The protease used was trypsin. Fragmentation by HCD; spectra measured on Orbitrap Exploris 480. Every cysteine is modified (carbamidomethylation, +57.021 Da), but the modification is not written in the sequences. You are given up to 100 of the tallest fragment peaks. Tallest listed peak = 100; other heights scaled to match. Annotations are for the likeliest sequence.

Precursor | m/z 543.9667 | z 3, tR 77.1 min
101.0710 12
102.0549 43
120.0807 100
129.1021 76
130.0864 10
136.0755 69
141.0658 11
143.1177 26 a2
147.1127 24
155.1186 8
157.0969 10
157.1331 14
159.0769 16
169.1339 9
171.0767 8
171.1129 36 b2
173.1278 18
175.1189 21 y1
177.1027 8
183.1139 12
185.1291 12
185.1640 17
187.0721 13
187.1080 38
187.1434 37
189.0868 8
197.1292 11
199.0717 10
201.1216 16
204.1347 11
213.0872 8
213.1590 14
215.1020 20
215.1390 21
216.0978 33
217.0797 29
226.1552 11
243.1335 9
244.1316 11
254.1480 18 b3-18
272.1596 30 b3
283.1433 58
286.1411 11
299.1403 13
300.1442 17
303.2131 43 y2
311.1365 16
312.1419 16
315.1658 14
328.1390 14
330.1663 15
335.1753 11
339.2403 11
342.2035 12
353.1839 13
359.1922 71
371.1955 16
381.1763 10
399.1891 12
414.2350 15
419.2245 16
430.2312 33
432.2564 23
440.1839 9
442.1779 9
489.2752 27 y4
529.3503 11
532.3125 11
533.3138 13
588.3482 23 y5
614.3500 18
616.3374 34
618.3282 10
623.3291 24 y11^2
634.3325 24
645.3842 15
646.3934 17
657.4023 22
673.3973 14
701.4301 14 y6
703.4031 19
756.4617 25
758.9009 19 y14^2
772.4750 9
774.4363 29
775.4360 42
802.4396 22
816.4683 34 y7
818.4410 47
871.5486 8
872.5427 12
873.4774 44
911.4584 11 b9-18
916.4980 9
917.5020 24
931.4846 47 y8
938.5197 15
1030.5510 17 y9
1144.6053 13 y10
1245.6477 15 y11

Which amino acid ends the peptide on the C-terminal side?
Arginine, symbol R.

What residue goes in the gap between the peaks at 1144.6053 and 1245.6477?
Gap of 101.0424 observed, consistent with residue mass 101.0477 for threonine (T).

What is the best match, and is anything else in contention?
IGTITNVDDLVADKR
Confidence: confident, 99%
Alternative assignments: none

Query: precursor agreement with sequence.
The calculated m/z comes out at 543.9651, for an error of +3.0 ppm.

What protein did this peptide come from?
DUF1217 domain-containing protein (RL0958, Q1MKP9, Rhizobium johnstonii), residues 274 to 288; it is shared, with other genes numbering 11.

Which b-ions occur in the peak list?
b2 and b3.

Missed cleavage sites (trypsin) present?
The count is 1, after K14.